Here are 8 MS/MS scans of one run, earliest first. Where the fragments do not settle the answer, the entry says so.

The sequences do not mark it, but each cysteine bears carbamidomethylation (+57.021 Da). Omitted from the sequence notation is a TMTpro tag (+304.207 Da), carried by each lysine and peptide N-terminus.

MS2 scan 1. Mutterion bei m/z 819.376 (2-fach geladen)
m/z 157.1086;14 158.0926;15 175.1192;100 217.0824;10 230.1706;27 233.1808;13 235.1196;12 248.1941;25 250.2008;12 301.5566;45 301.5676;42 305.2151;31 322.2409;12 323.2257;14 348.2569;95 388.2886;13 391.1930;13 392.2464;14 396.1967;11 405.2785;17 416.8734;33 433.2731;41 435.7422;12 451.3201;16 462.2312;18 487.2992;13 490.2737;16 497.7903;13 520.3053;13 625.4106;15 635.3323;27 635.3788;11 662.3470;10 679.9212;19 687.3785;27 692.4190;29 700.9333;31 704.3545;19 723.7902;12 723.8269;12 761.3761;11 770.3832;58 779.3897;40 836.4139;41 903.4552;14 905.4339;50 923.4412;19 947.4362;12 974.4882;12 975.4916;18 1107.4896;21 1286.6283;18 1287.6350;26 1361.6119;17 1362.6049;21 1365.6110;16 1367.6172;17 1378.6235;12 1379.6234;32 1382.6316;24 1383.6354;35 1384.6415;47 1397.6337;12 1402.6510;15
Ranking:
1. QSDS[Phospho]SSSLASER	probable, 90%
Elemental formula: C55[13C]7H106N17[15N]2O30P | From protein: Leucine-rich repeat serine/threonine-protein kinase 2 (Lrrk2, Q5S006) | Protein's organism: Mus musculus
Fragment assignments: 175.1192 -> y(1), 391.1930 -> y(3), 462.2312 -> y(4), 662.3470 -> y(6), 836.4139 -> y(8), 433.2731 -> b(1), 520.3053 -> b(2), 635.3323 -> b(3), 157.1086 -> y(1)-18, 158.0926 -> y(1)-17, 905.4339 -> y(9)-98, 1107.4896 -> y(11)-98, 704.3545 -> b(4)-98, 405.2785 -> a(1), 770.3832 -> p-98^2, 305.2151 -> intact tag

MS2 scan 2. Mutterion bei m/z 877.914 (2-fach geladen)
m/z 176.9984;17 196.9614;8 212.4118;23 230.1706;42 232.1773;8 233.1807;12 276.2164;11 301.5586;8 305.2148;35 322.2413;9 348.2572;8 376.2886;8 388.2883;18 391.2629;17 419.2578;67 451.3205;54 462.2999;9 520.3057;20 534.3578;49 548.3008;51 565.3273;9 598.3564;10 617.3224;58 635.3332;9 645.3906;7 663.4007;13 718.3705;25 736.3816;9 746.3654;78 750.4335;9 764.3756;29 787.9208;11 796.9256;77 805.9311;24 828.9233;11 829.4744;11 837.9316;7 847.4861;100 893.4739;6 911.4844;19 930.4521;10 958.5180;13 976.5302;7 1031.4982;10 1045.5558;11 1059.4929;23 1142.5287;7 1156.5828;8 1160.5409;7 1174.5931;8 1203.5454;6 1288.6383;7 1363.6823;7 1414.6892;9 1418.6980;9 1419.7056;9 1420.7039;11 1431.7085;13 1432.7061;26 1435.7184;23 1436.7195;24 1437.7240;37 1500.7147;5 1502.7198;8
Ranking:
1. NESEPS[Phospho]EM[Oxidation]K	favoured, 75%
2. NES[Phospho]EPSEM[Oxidation]K	outside chance, 20%
Positional isomers that this scan does not fully resolve.
From protein: Rho GTPase-activating protein 32 (Arhgap32, Q811P8) | Protein's organism: Mus musculus
Fragment assignments (first sequence): 451.3205 -> y(1), 598.3564 -> y(2), 419.2578 -> b(1), 548.3008 -> b(2), 635.3332 -> b(3), 764.3756 -> b(4), 534.3578 -> y(2)-64, 663.4007 -> y(3)-64, 893.4739 -> y(5)-98, 617.3224 -> b(3)-18, 746.3654 -> b(4)-18, 930.4521 -> b(6)-98, 1059.4929 -> b(7)-98, 391.2629 -> a(1), 520.3057 -> a(2), 736.3816 -> a(4), 828.9233 -> p-98^2, 305.2148 -> intact tag

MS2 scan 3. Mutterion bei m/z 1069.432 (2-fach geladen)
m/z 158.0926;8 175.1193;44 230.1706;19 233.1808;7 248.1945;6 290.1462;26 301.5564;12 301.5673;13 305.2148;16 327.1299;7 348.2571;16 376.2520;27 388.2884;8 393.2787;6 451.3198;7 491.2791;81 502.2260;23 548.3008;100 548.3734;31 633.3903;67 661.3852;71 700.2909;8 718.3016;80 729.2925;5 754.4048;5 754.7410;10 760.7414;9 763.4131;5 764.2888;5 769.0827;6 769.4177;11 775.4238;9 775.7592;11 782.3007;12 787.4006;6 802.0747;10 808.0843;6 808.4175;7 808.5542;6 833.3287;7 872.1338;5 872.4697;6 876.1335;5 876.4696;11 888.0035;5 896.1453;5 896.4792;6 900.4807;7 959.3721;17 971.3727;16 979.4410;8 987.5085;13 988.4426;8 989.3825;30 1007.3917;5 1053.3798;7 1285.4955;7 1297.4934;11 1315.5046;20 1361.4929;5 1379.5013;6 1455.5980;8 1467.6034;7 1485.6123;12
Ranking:
1. ADGIPNDS[Phospho]SDSEM[Oxidation]EDR	uncertain, 50%
2. ADGIPNDSS[Phospho]DSEM[Oxidation]EDR	outside chance, 35%
3. ADGIPNDSSDS[Phospho]EM[Oxidation]EDR	outside chance, 15%
Positional isomers that this scan does not fully resolve.
From protein: 3'-5' RNA helicase YTHDC2 (Ythdc2, B2RR83) | Protein's organism: Mus musculus
Fragment assignments (first sequence): 175.1193 -> y(1), 290.1462 -> y(2), 782.3007 -> y(6), 376.2520 -> b(1), 491.2791 -> b(2), 548.3008 -> b(3), 661.3852 -> b(4), 987.5085 -> b(7), 158.0926 -> y(1)-17, 502.2260 -> y(4)-64, 718.3016 -> y(6)-64, 764.2888 -> y(6)-18, 833.3287 -> y(7)-64, 1053.3798 -> y(9)-98, 1379.5013 -> y(12)-98, 348.2571 -> a(1), 633.3903 -> a(4), 327.1299 -> int. PND, 305.2148 -> intact tag

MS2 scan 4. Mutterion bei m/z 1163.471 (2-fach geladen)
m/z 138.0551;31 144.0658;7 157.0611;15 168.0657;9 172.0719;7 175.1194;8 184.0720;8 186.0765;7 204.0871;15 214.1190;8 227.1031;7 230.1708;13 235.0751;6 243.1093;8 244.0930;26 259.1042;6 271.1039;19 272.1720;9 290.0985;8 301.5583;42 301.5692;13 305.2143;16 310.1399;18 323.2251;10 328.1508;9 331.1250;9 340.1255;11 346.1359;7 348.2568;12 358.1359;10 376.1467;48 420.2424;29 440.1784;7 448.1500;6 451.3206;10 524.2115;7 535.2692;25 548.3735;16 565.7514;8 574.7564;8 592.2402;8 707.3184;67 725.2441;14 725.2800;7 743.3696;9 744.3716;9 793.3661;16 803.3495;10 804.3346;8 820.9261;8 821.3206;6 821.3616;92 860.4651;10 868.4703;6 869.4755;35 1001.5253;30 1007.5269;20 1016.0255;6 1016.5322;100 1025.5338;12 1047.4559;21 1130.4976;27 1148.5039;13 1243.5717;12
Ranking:
1. DDGDNPETIM[Oxidation]SSGNVNS[Phospho]SS	uncertain, 50%
2. DDGDNPETIM[Oxidation]SSGNVNSS[Phospho]S	outside chance, 20%
3. DDGDNPETIM[Oxidation]S[Phospho]SGNVNSSS	outside chance, 10%
4. DDGDNPETIM[Oxidation]SS[Phospho]GNVNSSS	outside chance, 5%
Positional isomers that this scan does not fully resolve.
From protein: Sphingosine 1-phosphate receptor 1 (S1pr1, O08530) | Protein's organism: Mus musculus
Fragment assignments (first sequence): 420.2424 -> b(1), 535.2692 -> b(2), 707.3184 -> b(4), 821.3616 -> b(5), 1047.4559 -> b(7), 1148.5039 -> b(8), 376.1467 -> y(4)-98, 803.3495 -> b(5)-18, 804.3346 -> b(5)-17, 1130.4976 -> b(8)-18, 1243.5717 -> b(9)-18, 793.3661 -> a(5), 259.1042 -> int. SGN, 310.1399 -> int. PET-18, 328.1508 -> int. PET, 346.1359 -> int. SSGN, 305.2143 -> intact tag

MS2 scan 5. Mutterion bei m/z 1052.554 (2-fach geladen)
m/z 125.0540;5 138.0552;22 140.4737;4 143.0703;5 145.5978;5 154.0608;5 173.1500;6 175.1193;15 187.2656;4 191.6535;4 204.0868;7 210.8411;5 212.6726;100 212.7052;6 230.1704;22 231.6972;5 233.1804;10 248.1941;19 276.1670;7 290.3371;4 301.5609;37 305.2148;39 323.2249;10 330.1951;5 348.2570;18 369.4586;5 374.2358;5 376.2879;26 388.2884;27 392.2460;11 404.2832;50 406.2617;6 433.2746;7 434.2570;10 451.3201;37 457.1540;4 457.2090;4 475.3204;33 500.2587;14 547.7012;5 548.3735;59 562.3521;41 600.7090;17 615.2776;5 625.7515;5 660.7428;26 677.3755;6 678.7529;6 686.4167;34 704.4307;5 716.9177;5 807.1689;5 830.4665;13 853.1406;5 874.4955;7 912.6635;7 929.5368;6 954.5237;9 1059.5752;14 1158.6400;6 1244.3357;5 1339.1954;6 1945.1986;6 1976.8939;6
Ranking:
1. VASPSQGQVGSSS[Phospho]PK	favoured, 75%
2. VASPSQGQVGSS[Phospho]SPK	outside chance, 15%
3. VASPSQGQVGS[Phospho]SSPK	outside chance, 10%
Positional isomers that this scan does not fully resolve.
From protein: Plakophilin-4 (Pkp4, Q68FH0) | Protein's organism: Mus musculus
Fragment assignments (first sequence): 451.3201 -> y(1), 548.3735 -> y(2), 404.2832 -> b(1), 475.3204 -> b(2), 562.3521 -> b(3), 874.4955 -> b(6), 1059.5752 -> b(8), 1158.6400 -> b(9), 704.4307 -> y(4)-98, 376.2879 -> a(1), 305.2148 -> intact tag

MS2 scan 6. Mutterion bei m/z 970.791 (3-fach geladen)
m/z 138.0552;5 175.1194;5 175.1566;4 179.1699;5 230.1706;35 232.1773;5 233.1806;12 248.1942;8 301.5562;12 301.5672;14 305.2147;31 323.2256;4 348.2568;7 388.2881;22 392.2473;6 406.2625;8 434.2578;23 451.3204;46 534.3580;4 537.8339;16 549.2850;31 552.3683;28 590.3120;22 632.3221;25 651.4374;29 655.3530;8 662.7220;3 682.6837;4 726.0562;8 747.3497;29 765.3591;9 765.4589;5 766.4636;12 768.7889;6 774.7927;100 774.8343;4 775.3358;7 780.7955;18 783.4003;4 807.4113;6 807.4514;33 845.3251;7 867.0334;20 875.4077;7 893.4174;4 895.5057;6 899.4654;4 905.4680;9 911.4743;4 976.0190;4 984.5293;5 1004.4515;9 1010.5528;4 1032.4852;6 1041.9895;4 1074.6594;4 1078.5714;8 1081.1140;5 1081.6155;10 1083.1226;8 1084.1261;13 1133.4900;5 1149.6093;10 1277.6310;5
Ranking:
1. EDT[Phospho]DQEEKAS[Phospho]NEDVTK	secure, 99%
Elemental formula: C96[13C]21H193N23[15N]6O51P2 | From protein: PC4 and SFRS1-interacting protein (Psip1, Q99JF8) | Protein's organism: Mus musculus
Fragment assignments: 451.3204 -> y(1), 552.3683 -> y(2), 651.4374 -> y(3), 766.4636 -> y(4), 895.5057 -> y(5), 434.2578 -> b(1), 549.2850 -> b(2), 845.3251 -> b(4), 534.3580 -> y(2)-18, 1078.5714 -> y(7)-98, 1149.6093 -> y(8)-98, 984.5293 -> y(12)-98^2, 632.3221 -> b(3)-98, 747.3497 -> b(4)-98, 875.4077 -> b(5)-98, 1004.4515 -> b(6)-98, 1133.4900 -> b(7)-98, 783.4003 -> b(8)-98^2, 406.2625 -> a(1), 305.2147 -> intact tag

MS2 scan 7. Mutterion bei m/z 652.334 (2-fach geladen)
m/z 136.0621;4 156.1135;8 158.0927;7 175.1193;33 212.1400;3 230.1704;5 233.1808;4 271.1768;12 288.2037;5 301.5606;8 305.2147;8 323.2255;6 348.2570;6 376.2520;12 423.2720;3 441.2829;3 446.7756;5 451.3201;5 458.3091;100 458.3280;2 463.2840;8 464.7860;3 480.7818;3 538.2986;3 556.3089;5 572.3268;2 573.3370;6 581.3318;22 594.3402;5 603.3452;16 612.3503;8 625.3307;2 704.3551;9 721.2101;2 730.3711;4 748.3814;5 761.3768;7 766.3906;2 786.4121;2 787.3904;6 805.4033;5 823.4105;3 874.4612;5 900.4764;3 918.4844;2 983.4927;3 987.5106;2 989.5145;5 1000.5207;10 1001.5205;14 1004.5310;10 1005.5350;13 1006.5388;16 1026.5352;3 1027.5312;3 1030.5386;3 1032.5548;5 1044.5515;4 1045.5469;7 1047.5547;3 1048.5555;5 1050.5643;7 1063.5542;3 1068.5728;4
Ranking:
1. AST[Phospho]SDGILR	uncertain, 55%
2. ASTS[Phospho]DGILR	uncertain, 40%
Positional isomers that this scan does not fully resolve.
From protein: Rho-related BTB domain-containing protein 2 (Rhobtb2, Q91V93) | Protein's organism: Mus musculus
Fragment assignments (first sequence): 175.1193 -> y(1), 288.2037 -> y(2), 458.3091 -> y(4), 573.3370 -> y(5), 376.2520 -> b(1), 463.2840 -> b(2), 158.0927 -> y(1)-17, 271.1768 -> y(2)-17, 441.2829 -> y(4)-17, 556.3089 -> y(5)-17, 748.3814 -> b(5)-98, 805.4033 -> b(6)-98, 918.4844 -> b(7)-98, 348.2570 -> a(1), 603.3452 -> p-98^2, 305.2147 -> intact tag

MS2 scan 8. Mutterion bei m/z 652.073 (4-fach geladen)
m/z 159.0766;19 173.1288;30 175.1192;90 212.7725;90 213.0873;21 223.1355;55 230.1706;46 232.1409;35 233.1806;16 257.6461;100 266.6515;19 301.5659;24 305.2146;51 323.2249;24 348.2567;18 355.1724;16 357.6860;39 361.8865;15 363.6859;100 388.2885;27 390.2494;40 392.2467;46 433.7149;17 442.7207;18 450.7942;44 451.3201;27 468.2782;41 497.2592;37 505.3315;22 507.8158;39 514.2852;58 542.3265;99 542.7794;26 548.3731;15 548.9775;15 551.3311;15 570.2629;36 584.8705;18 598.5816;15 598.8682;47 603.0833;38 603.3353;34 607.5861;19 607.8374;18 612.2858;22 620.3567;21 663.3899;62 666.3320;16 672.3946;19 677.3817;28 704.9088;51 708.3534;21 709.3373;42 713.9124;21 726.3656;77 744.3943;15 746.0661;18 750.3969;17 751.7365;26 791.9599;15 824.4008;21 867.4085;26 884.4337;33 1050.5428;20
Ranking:
1. YKNS[Phospho]LETVGTPDS[Phospho]GRGR	secure, 98%
Elemental formula: C92[13C]14H177N27[15N]4O40P2 | From protein: Synaptotagmin-7 (Syt7, Q9R0N7) | Protein's organism: Mus musculus
Fragment assignments: 175.1192 -> y(1), 232.1409 -> y(2), 223.1355 -> y(4)^2, 468.2782 -> b(1), 450.7942 -> b(2)^2, 507.8158 -> b(3)^2, 514.2852 -> y(5)-98, 257.6461 -> y(5)-98^2, 726.3656 -> y(7)-98, 363.6859 -> y(7)-98^2, 884.4337 -> y(9)-98, 442.7207 -> y(9)-98^2, 542.7794 -> y(11)-98^2, 542.3265 -> b(4)-98^2, 598.8682 -> b(5)-98^2, 663.3899 -> b(6)-98^2, 713.9124 -> b(7)-98^2, 791.9599 -> b(9)-98^2, 159.0766 -> int. GT, 213.0873 -> int. PD, 305.2146 -> intact tag

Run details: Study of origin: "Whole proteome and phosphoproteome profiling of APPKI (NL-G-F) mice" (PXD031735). The sample material stems from Mus musculus. Brain proteome and phosphoproteome of APP knock-in (NL-G-F) mice were profiled with TMT labelling and compared with wild type controls to understand molecular changes in amyloid pathology. Experimental condition: material: brain. Proteins were digested with trypsin. Instrument: Q Exactive HF (fragmentation by HCD).